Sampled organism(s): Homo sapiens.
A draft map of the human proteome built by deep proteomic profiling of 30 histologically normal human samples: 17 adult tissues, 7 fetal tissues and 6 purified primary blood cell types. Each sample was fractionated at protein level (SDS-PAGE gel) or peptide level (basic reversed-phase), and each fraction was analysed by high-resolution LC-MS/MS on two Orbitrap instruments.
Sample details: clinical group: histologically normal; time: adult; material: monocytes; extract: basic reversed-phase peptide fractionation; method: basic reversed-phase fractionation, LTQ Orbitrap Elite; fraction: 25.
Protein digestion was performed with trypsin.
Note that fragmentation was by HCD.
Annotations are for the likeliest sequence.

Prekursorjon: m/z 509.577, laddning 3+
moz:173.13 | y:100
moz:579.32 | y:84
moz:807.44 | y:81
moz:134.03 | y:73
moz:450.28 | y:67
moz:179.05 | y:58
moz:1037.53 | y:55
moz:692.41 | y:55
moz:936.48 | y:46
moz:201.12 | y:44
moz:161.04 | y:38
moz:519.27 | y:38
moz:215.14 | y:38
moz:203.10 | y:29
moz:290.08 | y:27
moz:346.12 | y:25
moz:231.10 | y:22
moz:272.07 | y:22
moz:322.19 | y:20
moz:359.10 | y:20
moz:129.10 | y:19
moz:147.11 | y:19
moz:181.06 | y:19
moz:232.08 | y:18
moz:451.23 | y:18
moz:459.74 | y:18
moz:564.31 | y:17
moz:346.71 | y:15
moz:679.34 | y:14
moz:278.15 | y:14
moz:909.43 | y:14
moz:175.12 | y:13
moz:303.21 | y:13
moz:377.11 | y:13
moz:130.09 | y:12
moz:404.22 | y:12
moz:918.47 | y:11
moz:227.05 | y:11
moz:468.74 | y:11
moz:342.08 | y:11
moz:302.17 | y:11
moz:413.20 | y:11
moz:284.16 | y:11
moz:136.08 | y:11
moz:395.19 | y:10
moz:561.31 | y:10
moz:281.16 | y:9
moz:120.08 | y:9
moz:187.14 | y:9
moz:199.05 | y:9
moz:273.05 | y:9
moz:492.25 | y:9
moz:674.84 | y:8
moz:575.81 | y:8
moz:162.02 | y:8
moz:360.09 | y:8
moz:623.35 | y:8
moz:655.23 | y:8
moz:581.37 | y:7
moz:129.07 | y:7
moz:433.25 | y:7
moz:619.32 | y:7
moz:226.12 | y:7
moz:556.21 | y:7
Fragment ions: 173.13 -> int SL-CO; 579.32 -> y4; 807.44 -> y6; 450.28 -> y3; 1037.53 -> y8; 692.41 -> y5; 936.48 -> y7; 201.12 -> int SL; 519.27 -> y8++; 215.14 -> int LT; 203.10 -> int TE-CO; 290.08 -> b2; 346.12 -> int TED; 231.10 -> int TE; 272.07 -> b2-H2O; 359.10 -> b3-H2O; 129.10 -> y1-H2O; 147.11 -> y1; 459.74 -> y7-H2O++; 346.71 -> y5++; 303.21 -> y2; 377.11 -> b3; 130.09 -> y1-NH3; 404.22 -> y6++; 918.47 -> y7-H2O; 468.74 -> y7++; 302.17 -> int SLT; 284.16 -> int SLT-H2O; 561.31 -> y4-H2O; 281.16 -> y4-H2O++; 120.08 -> F immonium; 187.14 -> int LT-CO; 273.05 -> b2-NH3; 674.84 -> y11-H2O++; 575.81 -> y9++; 360.09 -> b3-NH3; 433.25 -> y3-NH3; 619.32 -> y10++
First choice: C(cam)Q(deam)SLTEDLEFRK, 99%
Calculated mass: 1525.7083 Da; Share of listed intensity explained: 70%; Backbone bonds with an ion: 10 of 11; From protein: Lamin-B1 (LMNB1, P20700); Neutral mass: 1525.709 Da; Residues whose order the peaks leave open: C1-Q2